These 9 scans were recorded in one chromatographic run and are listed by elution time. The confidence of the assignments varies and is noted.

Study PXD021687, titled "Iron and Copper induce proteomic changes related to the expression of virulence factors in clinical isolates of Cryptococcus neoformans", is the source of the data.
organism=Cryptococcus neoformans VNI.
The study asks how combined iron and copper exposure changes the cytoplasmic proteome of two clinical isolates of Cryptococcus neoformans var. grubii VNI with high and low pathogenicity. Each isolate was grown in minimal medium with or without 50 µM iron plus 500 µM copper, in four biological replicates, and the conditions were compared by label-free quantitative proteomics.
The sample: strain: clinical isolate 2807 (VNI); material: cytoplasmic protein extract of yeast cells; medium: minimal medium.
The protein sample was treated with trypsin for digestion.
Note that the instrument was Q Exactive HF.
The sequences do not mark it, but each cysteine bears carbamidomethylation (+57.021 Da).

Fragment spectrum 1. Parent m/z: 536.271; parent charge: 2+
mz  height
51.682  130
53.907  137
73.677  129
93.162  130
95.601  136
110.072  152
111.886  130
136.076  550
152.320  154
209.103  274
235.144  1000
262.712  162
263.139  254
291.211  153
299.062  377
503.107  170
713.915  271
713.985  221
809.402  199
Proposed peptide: YVEEEFKK [0.60]; anything else [0.40]
Neutral mass: 1070.527 Da
Annotated peaks: Imm-Y (136.076), a2 (235.144), b2 (263.139), y6 (809.402)

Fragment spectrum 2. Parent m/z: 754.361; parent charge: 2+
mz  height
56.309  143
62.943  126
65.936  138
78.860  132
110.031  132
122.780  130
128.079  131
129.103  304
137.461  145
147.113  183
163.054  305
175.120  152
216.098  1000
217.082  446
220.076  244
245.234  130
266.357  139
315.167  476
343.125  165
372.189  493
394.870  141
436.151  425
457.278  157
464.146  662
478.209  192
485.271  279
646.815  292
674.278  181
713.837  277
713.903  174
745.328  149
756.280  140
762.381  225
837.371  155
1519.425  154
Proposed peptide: TNVGIWACKGCNK [0.99]
Theoretical neutral mass: 1506.7072 Da
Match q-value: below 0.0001
Protein: Large subunit ribosomal protein L37a (CNAG_04011, J9VJC5)
Neutral mass: 1506.707 Da
Annotated peaks: y1-H2O (129.103), y1 (147.113), b2 (216.098), b3 (315.167), b4 (372.189), a5 (457.278), y4 (478.209), b5 (485.271), y11^2 (646.815), y7 (837.371)

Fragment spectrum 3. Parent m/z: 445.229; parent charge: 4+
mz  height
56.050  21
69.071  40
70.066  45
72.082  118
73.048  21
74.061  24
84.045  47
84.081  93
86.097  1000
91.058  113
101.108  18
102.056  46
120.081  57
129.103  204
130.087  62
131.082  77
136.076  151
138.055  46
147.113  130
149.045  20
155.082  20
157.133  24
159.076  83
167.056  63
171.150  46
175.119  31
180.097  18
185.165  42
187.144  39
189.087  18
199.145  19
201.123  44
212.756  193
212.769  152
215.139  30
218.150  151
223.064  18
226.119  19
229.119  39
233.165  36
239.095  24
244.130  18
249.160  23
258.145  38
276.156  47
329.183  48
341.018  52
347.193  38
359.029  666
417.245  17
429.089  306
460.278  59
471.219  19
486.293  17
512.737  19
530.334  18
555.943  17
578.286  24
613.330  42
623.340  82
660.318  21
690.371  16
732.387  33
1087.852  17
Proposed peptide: IDKHM(ox)YHTLYLEAK [0.99]
Theoretical neutral mass: 1776.8869 Da
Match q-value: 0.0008
Protein: Ribosomal protein L19 (CNAG_04448, J9VSC8)
Neutral mass: 1776.887 Da
Annotated peaks: y1^2 (74.061), Imm-E-H2O (84.045), Imm-K-NH3 (84.081), Imm-L/I (86.097), Imm-K (101.108), Imm-E (102.056), y1-H2O (129.103), y1-NH3 (130.087), Imm-Y (136.076), y1 (147.113), a2 (201.123), y2 (218.150), b2 (229.119), y3-H2O (329.183), y3 (347.193), y4 (460.278), b7^2 (471.219), b8-H2O^2 (512.737), b9^2 (578.286), y5 (623.340)

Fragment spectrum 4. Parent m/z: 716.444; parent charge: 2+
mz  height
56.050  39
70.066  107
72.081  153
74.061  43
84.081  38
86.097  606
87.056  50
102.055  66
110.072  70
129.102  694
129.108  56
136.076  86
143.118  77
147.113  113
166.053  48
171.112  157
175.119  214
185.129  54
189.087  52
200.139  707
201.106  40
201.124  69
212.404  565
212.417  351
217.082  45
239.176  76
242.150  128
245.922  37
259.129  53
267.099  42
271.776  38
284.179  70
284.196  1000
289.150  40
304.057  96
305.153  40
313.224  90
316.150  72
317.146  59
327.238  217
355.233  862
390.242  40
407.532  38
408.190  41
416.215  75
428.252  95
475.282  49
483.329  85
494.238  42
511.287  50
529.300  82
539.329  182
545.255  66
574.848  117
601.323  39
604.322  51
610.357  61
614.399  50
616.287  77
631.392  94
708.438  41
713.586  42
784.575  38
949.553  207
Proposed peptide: GLLAKPTHVNIIR [0.99]
Theoretical neutral mass: 1430.8722 Da
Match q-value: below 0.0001
Protein: Ornithine aminotransferase (CNAG_05134, J9VP99)
Neutral mass: 1430.873 Da
Annotated peaks: Imm-P (70.066), Imm-V (72.081), Imm-T (74.061), Imm-K-NH3 (84.081), Imm-L/I (86.097), Imm-N (87.056), Imm-H (110.072), a2 (143.118), b2 (171.112), y1 (175.119), int(LA) (185.129), int(AK) (200.139), b3 (284.196), int(LAK) (313.224), a4 (327.238), b4 (355.233), y8^2 (475.282), b5 (483.329), y9^2 (539.329), y10^2 (574.848), y5 (614.399), y11^2 (631.392), y8 (949.553)

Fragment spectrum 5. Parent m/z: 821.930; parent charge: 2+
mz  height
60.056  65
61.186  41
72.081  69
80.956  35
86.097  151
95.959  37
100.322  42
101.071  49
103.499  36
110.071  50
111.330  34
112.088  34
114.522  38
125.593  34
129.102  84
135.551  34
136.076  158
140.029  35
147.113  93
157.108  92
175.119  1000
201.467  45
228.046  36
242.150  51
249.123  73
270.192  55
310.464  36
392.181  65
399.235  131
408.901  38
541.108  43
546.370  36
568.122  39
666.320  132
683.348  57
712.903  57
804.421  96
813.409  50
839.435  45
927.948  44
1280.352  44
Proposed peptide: RLELYEGVPPAQDR [0.90]
Theoretical neutral mass: 1641.8475 Da
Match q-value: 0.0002
Protein: Large subunit ribosomal protein L13 (CNAG_06231, J9W0I6)
Neutral mass: 1641.845 Da
Annotated peaks: Imm-V (72.081), Imm-L/I (86.097), Imm-Q (101.071), Imm-R-NH3 (112.088), Imm-Y (136.076), y1-H2O (157.108), y1 (175.119), b2 (270.192), b3 (399.235), y6-NH3 (666.320), y6 (683.348), b6 (804.421), precursor-NH3^2 (813.409), y8 (839.435)

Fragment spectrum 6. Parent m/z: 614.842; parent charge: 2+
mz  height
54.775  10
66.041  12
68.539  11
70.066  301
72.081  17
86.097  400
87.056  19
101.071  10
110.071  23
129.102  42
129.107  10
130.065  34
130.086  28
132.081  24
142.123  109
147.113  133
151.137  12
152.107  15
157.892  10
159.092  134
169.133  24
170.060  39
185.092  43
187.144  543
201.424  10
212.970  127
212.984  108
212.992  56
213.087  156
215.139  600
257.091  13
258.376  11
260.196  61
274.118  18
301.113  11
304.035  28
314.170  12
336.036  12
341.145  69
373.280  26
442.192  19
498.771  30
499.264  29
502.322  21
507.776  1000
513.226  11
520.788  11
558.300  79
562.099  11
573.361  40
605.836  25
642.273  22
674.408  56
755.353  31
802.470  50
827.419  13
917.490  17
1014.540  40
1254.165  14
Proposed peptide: ITPDQTAEIIK [0.99]
Theoretical neutral mass: 1227.6711 Da
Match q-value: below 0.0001
Protein: Argonaute (CNAG_04609, J9VW13)
Neutral mass: 1227.669 Da
Annotated peaks: Imm-P (70.066), Imm-L/I (86.097), Imm-Q (101.071), y1-H2O (129.102), y1-NH3 (130.086), y1 (147.113), int(PD-CO) (185.092), a2 (187.144), int(PD) (213.087), b2 (215.139), y2 (260.196), int(AEI) (314.170), int(PDQ) (341.145), y3 (373.280), int(TPDQ) (442.192), y9-H2O^2 (498.771), y9-NH3^2 (499.264), y4 (502.322), y9^2 (507.776), int(PDQTA) (513.226), y10^2 (558.300), y5 (573.361), precursor-H2O^2 (605.836), int(PDQTAE) (642.273), y6 (674.408), y7 (802.470), y8 (917.490), y9 (1014.540)

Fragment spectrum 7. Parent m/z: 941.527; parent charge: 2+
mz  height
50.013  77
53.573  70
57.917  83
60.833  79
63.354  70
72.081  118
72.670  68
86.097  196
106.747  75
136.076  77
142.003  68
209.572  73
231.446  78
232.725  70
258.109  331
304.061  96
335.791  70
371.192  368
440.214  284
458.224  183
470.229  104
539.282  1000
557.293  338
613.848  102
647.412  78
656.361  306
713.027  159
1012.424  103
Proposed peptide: (ac)-SGALSVVPAGVITGDNVRK [0.90]
Theoretical neutral mass: 1881.0320 Da
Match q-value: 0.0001
Protein: Fructose-bisphosphate aldolase (CNAG_06770, J9VI18)
Neutral mass: 1881.039 Da
Annotated peaks: Imm-V (72.081), Imm-L/I (86.097), b3 (258.109), b4 (371.192), b5-H2O (440.214), b5 (458.224), b6-H2O (539.282), b6 (557.293), y12^2 (613.848), b7 (656.361)

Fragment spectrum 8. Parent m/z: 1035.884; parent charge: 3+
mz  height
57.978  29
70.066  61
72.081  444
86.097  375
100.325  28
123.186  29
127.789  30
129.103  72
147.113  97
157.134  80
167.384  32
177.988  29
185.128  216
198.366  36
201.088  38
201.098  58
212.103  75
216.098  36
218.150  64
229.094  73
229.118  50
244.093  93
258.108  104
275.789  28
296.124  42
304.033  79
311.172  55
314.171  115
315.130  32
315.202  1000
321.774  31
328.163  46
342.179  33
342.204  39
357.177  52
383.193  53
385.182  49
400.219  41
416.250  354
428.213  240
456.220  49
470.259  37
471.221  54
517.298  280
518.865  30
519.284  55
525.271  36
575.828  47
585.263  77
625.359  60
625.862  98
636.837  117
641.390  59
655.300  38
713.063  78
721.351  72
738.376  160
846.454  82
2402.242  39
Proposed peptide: LAENPNVSVLLVEAGVNNPSEITDITTPAK [0.90]
Theoretical neutral mass: 3104.6241 Da
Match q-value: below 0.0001
Protein: Glucose-methanol-choline oxidoreductase (CNAG_05258, J9VS38)
Neutral mass: 3104.630 Da
Annotated peaks: Imm-P (70.066), Imm-V (72.081), Imm-L/I (86.097), y1-H2O (129.103), y1 (147.113), a2 (157.134), b2 (185.128), int(AE) (201.088), int(NN-CO) (201.098), int(NP) (212.103), int(EN-CO) (216.098), y2 (218.150), int(NN) (229.094), int(VE) (229.118), int(EN) (244.093), int(EAG) (258.108), int(PNV) (311.172), b3 (314.171), int(AEN) (315.130), y3 (315.202), int(VNN) (328.163), int(AGVN) (342.179), int(LVE) (342.204), int(VEAG) (357.177), int(GVNN) (385.182), a4 (400.219), y4 (416.250), b4 (428.213), y5 (517.298), b5 (525.271), y12^2 (636.837), b7-NH3 (721.351), b7 (738.376), y8 (846.454)

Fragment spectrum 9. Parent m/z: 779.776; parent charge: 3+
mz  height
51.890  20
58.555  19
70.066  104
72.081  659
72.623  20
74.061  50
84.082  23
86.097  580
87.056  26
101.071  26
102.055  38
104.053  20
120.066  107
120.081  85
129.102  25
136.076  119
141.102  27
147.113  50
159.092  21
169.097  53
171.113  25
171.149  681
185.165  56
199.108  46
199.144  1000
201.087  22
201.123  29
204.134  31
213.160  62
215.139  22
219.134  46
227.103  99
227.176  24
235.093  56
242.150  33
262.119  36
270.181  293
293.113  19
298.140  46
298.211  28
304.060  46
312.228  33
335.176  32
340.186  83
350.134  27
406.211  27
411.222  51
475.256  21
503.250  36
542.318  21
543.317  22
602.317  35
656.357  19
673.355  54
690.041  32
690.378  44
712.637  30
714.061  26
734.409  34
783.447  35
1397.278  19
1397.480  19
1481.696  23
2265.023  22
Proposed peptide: VVAPELYVAIGISGAIQHLAGMK [0.90]
Theoretical neutral mass: 2336.2926 Da
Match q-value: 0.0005
Protein: Probable electron transfer flavoprotein subunit alpha (CNAG_06806, J9VKA2)
Neutral mass: 2336.306 Da
Annotated peaks: Imm-P (70.066), Imm-V (72.081), y1^2 (74.061), Imm-K-NH3 (84.082), Imm-L/I (86.097), Imm-Q (101.071), Imm-E (102.055), Imm-M (104.053), y1-H2O (129.102), Imm-Y (136.076), int(AP-CO) (141.102), y1 (147.113), int(AP) (169.097), int(VA) (171.113), a2 (171.149), int(PE-CO) (199.108), b2 (199.144), int(IS) (201.123), int(PE) (227.103), int(IQ) (242.150), b3 (270.181), int(APE) (298.140), y3 (335.176), int(PEL) (340.186), y4 (406.211), int(APEL) (411.222), int(PELY) (503.250), int(PELYV) (602.317), y6 (656.357), int(PELYVA) (673.355), y16^2 (783.447)